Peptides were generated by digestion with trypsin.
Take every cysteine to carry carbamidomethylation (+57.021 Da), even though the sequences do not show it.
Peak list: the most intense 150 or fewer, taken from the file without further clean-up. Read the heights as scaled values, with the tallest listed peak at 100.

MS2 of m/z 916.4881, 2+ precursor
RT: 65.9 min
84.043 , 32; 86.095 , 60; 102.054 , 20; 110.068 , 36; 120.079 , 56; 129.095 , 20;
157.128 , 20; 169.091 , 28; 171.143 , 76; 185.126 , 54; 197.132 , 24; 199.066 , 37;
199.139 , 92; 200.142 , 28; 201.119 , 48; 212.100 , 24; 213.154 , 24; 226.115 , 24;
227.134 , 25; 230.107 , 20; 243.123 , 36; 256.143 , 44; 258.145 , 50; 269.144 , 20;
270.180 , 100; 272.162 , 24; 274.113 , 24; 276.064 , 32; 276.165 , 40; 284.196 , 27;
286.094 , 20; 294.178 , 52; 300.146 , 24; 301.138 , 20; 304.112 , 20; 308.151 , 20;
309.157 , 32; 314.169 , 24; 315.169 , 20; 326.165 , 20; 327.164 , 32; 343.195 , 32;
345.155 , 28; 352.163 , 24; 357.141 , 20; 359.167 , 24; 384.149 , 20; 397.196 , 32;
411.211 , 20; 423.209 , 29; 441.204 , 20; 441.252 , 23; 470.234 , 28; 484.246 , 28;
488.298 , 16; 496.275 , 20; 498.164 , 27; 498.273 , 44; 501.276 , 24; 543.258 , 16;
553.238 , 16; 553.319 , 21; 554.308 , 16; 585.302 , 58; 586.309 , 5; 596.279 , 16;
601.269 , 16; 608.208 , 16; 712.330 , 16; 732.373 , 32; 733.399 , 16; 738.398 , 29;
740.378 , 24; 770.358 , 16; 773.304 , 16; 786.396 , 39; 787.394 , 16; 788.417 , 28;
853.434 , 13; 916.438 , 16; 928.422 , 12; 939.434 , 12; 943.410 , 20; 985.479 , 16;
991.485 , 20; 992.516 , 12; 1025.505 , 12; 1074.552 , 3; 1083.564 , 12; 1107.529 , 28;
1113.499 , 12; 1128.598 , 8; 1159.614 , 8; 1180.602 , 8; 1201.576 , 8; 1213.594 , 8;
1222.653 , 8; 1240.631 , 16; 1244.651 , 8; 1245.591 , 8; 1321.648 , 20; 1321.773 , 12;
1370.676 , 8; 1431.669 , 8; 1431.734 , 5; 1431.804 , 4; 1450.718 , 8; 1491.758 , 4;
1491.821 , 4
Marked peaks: 294.178 (y2), 441.252 (y3), 498.273 (y4), 585.302 (y5), 732.373 (y6), 991.485 (y9), 199.139 (b2), 270.180 (b3), 276.165 (y2-H2O), 786.396 (y7-NH3), 1201.576 (y11-H2O), 1431.669 (y13-H2O), 171.143 (a2), 284.196 (internal-VAL), 304.112 (internal-DST), 314.169 (internal-ALE), 352.163 (internal-GFF), 84.043 (E-H2O immonium), 86.095 (L/I immonium), 102.054 (E immonium), 120.079 (F immonium), 200.142 (b2 isotope), 586.309 (y5 isotope), 787.394 (y7-NH3 isotope)
Assignment: VVALETLDSTAFSGFFK
Reliability: secure, 99%
Could also be: nothing close
Mods: none | Theoretical neutral mass: 1830.9404 Da | Mass error: +11.6 ppm | Observed mass: 1830.962 Da | Stretches of unproven order: L4-D8, S9-A11, F16-K17